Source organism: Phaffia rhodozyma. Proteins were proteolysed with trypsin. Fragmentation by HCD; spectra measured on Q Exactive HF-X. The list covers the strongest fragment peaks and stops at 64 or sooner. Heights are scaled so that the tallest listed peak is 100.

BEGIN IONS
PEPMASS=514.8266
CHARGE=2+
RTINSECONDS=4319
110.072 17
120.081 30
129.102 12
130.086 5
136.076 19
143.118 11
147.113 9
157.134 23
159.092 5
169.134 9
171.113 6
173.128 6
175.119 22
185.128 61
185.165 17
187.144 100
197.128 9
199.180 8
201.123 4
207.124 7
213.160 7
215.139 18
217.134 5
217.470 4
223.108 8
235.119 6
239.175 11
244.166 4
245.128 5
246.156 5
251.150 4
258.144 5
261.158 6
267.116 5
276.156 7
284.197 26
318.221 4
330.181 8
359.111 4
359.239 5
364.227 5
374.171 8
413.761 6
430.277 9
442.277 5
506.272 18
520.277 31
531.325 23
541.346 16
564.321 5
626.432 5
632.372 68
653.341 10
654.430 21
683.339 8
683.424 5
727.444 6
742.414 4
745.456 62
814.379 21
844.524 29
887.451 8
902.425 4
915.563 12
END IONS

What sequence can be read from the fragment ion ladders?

Precursor record: m/z 514.8266 | charge 2+ | neutral mass 1027.639 Da.

y ions, from the C-terminus, starting at water plus a proton (19.018):
y1 175.119: +156.101 = R
y2 246.156: +71.037 = A
y3 359.239: +113.083 = L/I
y4 430.277: +71.038 = A
y5 531.325: +101.048 = T
y6 632.372: +101.047 = T
y7 745.456: +113.084 = L/I
y8 844.524: +99.068 = V
y9 915.563: +71.039 = A
The gap from the last y ion to the whole peptide (MH+) is 113.08, which corresponds to L/I

b series, reading in from the N-terminus, initial value a proton (1.007):
b2 185.128: +184.121 = a gap (could be A + L/I, in either order)
b3 284.197: +99.069 = V

For the matched peptide, LAVLTTALAR, the calculated mass is 1027.639 Da. The ladders do not distinguish L from I.

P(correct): 0.99
Annotation: a2 157.134; y1 175.119; b2 185.128; y2 246.156; b3 284.197; y3 359.239; y7-H2O++ 364.227; y8-H2O++ 413.761; y4 430.277; y5 531.325; y6 632.372; y7-H2O 727.444; y7 745.456; y8 844.524; y9 915.563